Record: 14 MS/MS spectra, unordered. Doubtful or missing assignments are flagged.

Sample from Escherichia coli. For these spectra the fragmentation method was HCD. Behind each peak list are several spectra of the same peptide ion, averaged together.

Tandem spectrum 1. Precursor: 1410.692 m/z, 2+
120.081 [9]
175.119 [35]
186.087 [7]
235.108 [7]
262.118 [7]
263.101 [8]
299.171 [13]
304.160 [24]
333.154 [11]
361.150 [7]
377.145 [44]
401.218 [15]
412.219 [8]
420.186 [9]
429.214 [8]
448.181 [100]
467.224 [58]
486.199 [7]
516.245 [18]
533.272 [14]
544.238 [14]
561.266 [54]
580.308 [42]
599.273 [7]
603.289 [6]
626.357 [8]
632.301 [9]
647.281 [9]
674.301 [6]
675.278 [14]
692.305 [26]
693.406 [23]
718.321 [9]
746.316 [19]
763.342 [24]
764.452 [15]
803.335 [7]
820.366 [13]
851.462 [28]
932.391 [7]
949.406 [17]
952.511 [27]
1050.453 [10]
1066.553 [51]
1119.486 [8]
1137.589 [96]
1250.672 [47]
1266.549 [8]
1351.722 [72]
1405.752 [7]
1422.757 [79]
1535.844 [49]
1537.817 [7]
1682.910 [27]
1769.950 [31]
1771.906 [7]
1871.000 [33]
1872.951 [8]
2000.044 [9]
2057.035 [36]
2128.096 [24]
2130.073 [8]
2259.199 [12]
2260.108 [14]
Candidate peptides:
1. DFN[Deamidated]ALMAGETSFLATLANTSALLYER	almost certain
Intensity explained: 58%
Taxon: Escherichia coli
Marked peaks:
120.081  Imm-F
175.119  y1
186.087  AN internal
235.108  a2
263.101  b2
299.171  LAN internal
304.160  y2
467.224  y3
544.238  b5-H2O
580.308  y4
675.278  b6-H2O
746.316  b7-H2O
803.335  b8-H2O
851.462  y7
932.391  b9-H2O
952.511  y8
1066.553  y9
1137.589  y10
1250.672  y11
1351.722  y12
1422.757  y13
1535.844  y14
1682.910  y15
1769.950  y16
1871.000  y17
2000.044  y18
2128.096  y20

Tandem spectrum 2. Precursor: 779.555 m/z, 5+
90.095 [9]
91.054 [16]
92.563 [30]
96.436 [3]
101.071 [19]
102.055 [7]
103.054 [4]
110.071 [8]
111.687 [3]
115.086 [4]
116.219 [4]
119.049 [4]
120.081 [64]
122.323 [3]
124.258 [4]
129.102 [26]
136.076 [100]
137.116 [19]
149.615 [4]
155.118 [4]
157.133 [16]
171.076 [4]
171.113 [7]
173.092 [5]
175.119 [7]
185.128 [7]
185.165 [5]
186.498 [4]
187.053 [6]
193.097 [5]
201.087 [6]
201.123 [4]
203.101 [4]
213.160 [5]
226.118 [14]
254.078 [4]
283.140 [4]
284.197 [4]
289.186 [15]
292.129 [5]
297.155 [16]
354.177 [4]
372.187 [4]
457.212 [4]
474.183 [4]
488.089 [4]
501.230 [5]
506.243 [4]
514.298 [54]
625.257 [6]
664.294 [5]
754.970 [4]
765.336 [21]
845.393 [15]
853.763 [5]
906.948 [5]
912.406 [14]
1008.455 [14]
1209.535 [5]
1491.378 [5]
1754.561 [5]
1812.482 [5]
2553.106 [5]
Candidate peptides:
1. DGKAETYFVALDDTGHVINSGYQTCAEYDTDPQAAK	highly likely
Intensity explained: 70%
Taxon: Escherichia coli
Marked peaks:
101.071  Imm-Q
102.055  Imm-E
110.071  Imm-H
120.081  Imm-F
129.102  y1-H2O
136.076  Imm-Y
157.133  AL-CO internal
171.113  VA internal
173.092  AE-CO internal
185.128  AL internal
185.165  VI-CO internal
201.087  AE internal
201.123  y2-NH3
213.160  VI internal
226.118  PQ internal
283.140  b3-H2O
284.197  VAL internal
289.186  y3
292.129  YQ internal
297.155  PQA internal
354.177  b4-H2O
372.187  b4
501.230  b5
506.243  b9++
514.298  y5
765.336  b7
845.393  y8
912.406  b8
1008.455  y9

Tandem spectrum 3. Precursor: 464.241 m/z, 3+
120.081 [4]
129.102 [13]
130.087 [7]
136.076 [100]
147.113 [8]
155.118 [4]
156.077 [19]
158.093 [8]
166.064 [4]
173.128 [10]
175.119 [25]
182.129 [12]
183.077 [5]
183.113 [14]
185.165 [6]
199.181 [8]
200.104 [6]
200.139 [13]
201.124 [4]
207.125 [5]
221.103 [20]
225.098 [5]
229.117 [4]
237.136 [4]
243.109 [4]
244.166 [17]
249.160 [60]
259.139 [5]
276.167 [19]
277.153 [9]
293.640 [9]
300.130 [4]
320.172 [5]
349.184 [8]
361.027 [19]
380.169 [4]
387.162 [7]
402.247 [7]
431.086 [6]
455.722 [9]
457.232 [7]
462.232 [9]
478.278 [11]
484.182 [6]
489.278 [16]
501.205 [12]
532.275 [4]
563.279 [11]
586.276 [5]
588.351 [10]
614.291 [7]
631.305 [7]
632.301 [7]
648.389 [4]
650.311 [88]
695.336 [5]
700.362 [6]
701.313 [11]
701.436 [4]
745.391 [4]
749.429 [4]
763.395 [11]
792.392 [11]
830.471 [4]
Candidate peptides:
1. AQQEGQTGLPHPK	highly likely
Intensity explained: 11%
Taxon: Escherichia coli
Marked peaks:
129.102  y1-H2O
130.087  y1-NH3
147.113  y1
183.077  b2-NH3
200.104  b2
244.166  y2
478.278  y4
614.291  b12-NH3++
648.389  y6
749.429  y7

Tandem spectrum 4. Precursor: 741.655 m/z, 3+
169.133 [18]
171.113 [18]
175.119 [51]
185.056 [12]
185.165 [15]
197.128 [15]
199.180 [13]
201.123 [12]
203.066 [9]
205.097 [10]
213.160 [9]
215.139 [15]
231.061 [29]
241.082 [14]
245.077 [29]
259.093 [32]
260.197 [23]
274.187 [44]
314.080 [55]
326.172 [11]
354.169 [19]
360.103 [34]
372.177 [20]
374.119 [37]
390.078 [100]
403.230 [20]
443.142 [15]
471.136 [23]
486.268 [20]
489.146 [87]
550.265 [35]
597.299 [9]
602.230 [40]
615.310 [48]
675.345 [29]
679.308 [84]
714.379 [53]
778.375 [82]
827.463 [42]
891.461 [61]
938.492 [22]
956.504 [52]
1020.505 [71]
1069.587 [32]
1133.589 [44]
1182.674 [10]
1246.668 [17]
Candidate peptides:
1. C[Pyro-carbamidomethyl]DMVDDEELLELVEM[Oxidation]EVR	almost certain
Intensity explained: 80%
Marked peaks:
175.119  y1
185.165  LV-CO internal
203.066  DD-CO internal
213.160  LV internal
231.061  DD internal
241.082  EE-H2O internal
245.077  DE internal
259.093  EE internal
274.187  y2
354.169  EEL-H2O internal
360.103  DDE internal
372.177  EEL internal
374.119  DEE internal
390.078  b3
403.230  y3
471.136  b4-H2O
486.268  y4-CH4SO
489.146  b4
550.265  y4
615.310  y5-CH4SO
679.308  y5
714.379  y6-CH4SO
778.375  y6
827.463  y7-CH4SO
891.461  y7
956.504  y8-CH4SO
1020.505  y8
1069.587  y9-CH4SO
1133.589  y9
1182.674  y10-CH4SO
1246.668  y10

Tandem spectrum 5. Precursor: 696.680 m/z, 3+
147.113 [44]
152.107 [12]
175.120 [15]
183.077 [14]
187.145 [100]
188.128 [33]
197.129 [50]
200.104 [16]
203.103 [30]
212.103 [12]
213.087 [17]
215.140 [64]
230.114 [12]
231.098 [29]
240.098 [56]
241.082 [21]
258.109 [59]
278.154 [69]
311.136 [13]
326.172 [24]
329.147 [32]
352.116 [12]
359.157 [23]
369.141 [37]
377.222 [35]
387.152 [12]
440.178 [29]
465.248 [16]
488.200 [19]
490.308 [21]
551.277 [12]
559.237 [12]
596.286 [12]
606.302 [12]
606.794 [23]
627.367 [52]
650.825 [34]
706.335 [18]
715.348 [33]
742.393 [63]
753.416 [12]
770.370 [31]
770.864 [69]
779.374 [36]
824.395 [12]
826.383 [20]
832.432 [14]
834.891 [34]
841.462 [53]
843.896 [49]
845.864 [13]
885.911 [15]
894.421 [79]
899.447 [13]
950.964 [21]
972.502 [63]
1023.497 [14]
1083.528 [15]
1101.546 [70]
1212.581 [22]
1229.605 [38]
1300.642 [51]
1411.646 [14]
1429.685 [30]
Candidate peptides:
1. ASEALEVEVVDTWQADAVR	about even
Marked peaks:
175.120  y1
359.157  b4
1411.646  b13-H2O
1429.685  b13

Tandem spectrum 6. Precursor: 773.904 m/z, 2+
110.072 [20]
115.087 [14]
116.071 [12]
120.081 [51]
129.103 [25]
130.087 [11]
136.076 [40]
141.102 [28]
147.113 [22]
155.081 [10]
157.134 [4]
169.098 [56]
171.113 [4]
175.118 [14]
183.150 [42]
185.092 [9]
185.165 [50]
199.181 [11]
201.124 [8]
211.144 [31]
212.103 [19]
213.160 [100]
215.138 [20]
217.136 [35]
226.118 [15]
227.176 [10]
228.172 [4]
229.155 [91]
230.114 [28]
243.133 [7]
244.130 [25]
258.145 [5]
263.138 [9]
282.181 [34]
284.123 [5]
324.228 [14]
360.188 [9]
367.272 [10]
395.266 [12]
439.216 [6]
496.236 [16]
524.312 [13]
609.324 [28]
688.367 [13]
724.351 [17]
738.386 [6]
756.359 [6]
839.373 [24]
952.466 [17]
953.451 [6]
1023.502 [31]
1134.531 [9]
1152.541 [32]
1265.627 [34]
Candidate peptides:
1. APILEALN[Deamidated]DLGYEK	almost certain
Intensity explained: 42%
Taxon: Escherichia coli
Marked peaks:
129.103  y1-H2O
130.087  y1-NH3
136.076  Imm-Y
141.102  a2
147.113  y1
169.098  b2
258.145  y2-H2O
282.181  b3
324.228  PIL internal
367.272  a4
395.266  b4
439.216  y3
496.236  y4
524.312  b5
609.324  y5
724.351  y6
738.386  y13++
839.373  y7
952.466  y8
1023.502  y9
1134.531  y10-H2O
1152.541  y10
1265.627  y11

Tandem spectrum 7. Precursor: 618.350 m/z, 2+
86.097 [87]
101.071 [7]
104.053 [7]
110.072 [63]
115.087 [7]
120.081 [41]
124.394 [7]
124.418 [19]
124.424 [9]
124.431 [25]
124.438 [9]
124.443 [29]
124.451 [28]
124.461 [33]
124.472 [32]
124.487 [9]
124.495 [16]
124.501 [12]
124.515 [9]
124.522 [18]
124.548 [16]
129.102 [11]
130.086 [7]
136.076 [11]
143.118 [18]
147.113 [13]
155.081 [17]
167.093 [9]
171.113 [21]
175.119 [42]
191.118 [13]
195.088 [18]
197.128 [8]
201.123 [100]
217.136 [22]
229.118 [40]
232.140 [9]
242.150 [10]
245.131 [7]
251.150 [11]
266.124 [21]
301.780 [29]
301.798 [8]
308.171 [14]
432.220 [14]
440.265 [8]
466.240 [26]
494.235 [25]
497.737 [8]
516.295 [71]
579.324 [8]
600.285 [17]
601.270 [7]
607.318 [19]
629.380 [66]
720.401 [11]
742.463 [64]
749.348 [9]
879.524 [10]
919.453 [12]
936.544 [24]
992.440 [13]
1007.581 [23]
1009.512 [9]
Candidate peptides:
1. DIAGHLLPMIR	almost certain
Intensity explained: 58%
Marked peaks:
86.097  Imm-L/I
104.053  Imm-M
110.072  Imm-H
167.093  GH-CO internal
175.119  y1
195.088  GH internal
201.123  a2
217.136  MI-CO internal
229.118  b2
242.150  IAG internal
245.131  MI internal
251.150  HL internal
266.124  AGH internal
308.171  GHL internal
440.265  y7++
466.240  a5
494.235  b5
516.295  y4
579.324  a6
607.318  b6
629.380  y5
720.401  b7
742.463  y6
879.524  y7
936.544  y8
1007.581  y9

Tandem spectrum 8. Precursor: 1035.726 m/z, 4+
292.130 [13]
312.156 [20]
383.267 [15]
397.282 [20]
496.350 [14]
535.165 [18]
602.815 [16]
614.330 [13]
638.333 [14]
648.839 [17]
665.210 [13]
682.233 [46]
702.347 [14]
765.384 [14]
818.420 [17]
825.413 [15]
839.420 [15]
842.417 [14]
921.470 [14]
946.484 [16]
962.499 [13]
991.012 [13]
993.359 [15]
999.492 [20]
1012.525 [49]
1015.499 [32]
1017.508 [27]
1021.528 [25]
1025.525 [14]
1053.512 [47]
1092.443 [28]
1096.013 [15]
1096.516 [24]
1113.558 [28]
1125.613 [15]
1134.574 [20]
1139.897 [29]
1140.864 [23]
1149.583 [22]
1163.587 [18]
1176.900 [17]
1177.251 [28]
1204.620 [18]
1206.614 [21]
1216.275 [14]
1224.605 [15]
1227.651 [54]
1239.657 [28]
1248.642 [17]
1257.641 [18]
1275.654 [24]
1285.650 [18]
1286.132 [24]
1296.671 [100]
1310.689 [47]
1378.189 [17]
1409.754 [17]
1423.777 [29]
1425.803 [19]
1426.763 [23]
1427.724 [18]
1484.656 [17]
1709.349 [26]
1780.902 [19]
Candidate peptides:
1. C[Carbamidomethyl]MDQFPVDVYQGGAGTSVNMN[Deamidated]TN[Deamidated]EVLANIGLELMGHQK	less likely
2. C[Carbamidomethyl]MDQFPVDVYQGGAGTSVN[Deamidated]MNTN[Deamidated]EVLANIGLELMGHQK	less likely
3. C[Carbamidomethyl]MDQFPVDVYQGGAGTSVN[Deamidated]MN[Deamidated]TNEVLANIGLELMGHQK	less likely
4. C[Carbamidomethyl]MDQFPVDVYQ[Deamidated]GGAGTSVN[Deamidated]MNTNEVLANIGLELMGHQK	less likely
Positional isomers that this scan does not fully resolve.
Taxon: Escherichia coli
Marked peaks (top candidate):
292.130  y5-NH3++
312.156  PVD internal
535.165  b4
665.210  b5-NH3
682.233  b5
702.347  PVDVYQ internal
842.417  y7
1012.525  y9
1092.443  b9
1125.613  y10
1239.657  y11
1310.689  y12
1423.777  y13

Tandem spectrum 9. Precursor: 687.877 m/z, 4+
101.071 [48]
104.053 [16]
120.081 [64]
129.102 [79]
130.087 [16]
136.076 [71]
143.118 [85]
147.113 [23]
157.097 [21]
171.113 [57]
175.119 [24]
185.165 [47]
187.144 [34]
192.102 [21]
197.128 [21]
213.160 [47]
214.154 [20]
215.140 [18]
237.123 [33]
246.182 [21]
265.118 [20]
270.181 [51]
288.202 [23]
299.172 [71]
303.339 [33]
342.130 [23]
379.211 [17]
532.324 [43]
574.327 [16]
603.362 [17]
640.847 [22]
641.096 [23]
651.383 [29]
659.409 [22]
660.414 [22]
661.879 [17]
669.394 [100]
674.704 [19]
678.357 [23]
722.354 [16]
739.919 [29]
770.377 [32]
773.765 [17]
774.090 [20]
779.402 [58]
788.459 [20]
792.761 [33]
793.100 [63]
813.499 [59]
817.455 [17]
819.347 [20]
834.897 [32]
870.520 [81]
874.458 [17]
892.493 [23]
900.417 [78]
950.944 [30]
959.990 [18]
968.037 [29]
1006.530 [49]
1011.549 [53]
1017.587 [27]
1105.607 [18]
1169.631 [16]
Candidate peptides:
1. AVQLN[Deamidated]SLSGFC[Carbamidomethyl]LTKLDVLDGLKEVK	highly likely
Intensity explained: 26%
Taxon: Escherichia coli
Marked peaks:
101.071  Imm-Q
120.081  Imm-F
129.102  y1-H2O
130.087  y1-NH3
143.118  a2
147.113  y1
171.113  b2
246.182  y2
299.172  b3
674.704  y18+++
788.459  y7
968.037  y17++
1011.549  y18++

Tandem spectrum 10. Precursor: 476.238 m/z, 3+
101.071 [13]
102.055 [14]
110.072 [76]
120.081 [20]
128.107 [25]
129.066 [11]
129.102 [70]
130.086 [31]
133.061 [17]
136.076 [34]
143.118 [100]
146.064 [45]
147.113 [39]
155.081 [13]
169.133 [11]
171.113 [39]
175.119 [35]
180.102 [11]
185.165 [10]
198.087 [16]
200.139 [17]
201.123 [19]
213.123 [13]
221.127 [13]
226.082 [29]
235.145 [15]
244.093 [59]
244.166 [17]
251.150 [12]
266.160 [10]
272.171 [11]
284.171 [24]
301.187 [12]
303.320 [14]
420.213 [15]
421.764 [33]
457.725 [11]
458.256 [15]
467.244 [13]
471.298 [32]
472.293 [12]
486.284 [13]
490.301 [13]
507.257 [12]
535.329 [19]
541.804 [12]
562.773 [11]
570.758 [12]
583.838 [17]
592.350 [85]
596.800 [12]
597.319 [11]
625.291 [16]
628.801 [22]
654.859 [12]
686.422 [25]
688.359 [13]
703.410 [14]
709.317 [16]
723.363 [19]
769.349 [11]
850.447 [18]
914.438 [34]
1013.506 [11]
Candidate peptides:
1. AVDQVSTEM[Oxidation]FRK	highly likely
Intensity explained: 32%
Marked peaks:
101.071  Imm-Q
102.055  Imm-E
120.081  Imm-F
129.102  y1-H2O
130.086  y1-NH3
143.118  a2
147.113  y1
171.113  b2
457.725  y7++
507.257  y8++
562.773  y9-NH3++
596.800  y10-CH4SO++
597.319  y4
628.801  y10++
850.447  y7-CH4SO
914.438  y7
1013.506  y8

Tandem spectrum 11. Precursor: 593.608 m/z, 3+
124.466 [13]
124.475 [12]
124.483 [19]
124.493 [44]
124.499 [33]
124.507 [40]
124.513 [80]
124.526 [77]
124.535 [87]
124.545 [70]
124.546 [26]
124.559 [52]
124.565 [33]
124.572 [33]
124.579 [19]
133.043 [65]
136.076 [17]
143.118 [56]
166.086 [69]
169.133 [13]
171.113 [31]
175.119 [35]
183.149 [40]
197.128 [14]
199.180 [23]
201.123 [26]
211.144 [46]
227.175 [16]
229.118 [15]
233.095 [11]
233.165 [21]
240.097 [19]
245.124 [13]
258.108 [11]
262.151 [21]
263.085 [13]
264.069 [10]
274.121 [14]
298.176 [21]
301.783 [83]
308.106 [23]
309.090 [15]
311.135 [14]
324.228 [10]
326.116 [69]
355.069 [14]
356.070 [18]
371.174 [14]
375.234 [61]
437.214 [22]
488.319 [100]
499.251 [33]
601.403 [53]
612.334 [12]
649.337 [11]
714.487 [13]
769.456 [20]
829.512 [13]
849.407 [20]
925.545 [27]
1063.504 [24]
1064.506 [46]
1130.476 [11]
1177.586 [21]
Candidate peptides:
1. AVEQALEDNC[Carbamidomethyl]PLIC[Carbamidomethyl]F	highly likely
Intensity explained: 19%
Taxon: Escherichia coli
Marked peaks:
133.043  Imm-C(cam)
143.118  a2
166.086  y1
171.113  b2
308.106  y2-H2O
326.116  y2
499.251  b5
612.334  b6
649.337  y5
1130.476  b10

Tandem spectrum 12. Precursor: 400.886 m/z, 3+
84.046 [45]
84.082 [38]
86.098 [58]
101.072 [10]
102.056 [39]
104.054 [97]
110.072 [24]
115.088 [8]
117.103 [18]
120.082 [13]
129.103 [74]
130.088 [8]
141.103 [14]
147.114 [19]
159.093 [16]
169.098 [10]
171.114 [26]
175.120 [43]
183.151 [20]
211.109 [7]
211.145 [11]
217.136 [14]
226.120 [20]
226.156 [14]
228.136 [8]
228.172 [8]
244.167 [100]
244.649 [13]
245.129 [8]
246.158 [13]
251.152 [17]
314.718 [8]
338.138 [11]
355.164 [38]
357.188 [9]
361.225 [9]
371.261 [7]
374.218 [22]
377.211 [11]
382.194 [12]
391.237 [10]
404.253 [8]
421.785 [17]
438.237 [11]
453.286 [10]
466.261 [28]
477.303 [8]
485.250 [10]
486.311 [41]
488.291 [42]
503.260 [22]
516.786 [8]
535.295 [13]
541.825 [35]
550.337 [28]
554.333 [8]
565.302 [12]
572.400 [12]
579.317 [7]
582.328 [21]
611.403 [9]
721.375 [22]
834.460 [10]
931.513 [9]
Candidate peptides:
1. APTPLWMKEK	almost certain
Intensity explained: 39%
Taxon: Escherichia coli
Marked peaks:
84.046  Imm-E-H2O
84.082  Imm-K-NH3
86.098  Imm-L/I
102.056  Imm-E
104.054  Imm-M
129.103  y1-H2O
130.088  y1-NH3
141.103  a2
147.114  y1
159.093  Imm-W
169.098  b2
377.211  y9+++
404.253  y3
466.261  y7++
516.786  y8++
535.295  y4
721.375  y5
834.460  y6
931.513  y7

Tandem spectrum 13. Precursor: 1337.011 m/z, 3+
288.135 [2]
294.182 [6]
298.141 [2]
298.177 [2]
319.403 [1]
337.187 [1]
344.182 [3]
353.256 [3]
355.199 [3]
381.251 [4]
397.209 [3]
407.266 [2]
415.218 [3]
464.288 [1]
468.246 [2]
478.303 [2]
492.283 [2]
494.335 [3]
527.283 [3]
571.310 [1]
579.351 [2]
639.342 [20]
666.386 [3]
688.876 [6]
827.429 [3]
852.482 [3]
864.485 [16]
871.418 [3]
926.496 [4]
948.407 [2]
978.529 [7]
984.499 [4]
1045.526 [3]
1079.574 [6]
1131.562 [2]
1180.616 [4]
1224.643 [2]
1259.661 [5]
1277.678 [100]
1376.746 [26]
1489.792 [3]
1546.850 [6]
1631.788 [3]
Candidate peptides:
1. C[Carbamidomethyl]GVLSEDDTFGTITIAEPIGIIC[Carbamidomethyl]GIVPTTNPTSTAIFK	highly likely
Intensity explained: 81%
Taxon: Escherichia coli
Marked peaks:
294.182  y2
298.141  AEP internal
298.177  VPT internal
381.251  PIGI internal
397.209  EPIG internal
407.266  y3
415.218  TIAE internal
478.303  y4
494.335  PIGII internal
571.310  PTSTAI internal
579.351  y5
639.342  y12++
666.386  y6
688.876  y13++
864.485  y8
978.529  y9
1079.574  y10
1180.616  y11
1259.661  y12-H2O
1277.678  y12
1376.746  y13
1546.850  y15

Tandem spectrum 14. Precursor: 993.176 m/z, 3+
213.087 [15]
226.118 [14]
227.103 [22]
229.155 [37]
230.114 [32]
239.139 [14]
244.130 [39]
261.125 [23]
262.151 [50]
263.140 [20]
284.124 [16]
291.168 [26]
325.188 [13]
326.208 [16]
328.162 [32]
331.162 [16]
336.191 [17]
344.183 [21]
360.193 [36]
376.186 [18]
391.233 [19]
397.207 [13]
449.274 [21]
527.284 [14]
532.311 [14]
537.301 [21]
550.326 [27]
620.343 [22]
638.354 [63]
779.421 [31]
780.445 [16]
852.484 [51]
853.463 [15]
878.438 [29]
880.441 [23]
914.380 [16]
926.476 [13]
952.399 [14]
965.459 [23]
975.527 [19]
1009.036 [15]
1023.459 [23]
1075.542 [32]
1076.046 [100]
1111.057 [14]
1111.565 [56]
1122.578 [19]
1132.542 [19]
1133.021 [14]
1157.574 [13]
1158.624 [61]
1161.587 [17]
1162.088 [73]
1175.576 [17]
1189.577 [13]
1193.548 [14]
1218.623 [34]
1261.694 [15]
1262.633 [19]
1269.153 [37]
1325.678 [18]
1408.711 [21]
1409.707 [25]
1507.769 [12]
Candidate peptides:
1. AQQLTLTAPEMTALVGGMRVLGAN[Deamidated]FDGSK	highly likely
Intensity explained: 29%
Taxon: Escherichia coli
Marked peaks:
291.168  y3
328.162  b3
638.354  b6-NH3
1076.046  y21++
1111.565  y22++
1162.088  y23++
1218.623  y24++
1269.153  y25++
1325.678  y26++
1409.707  y14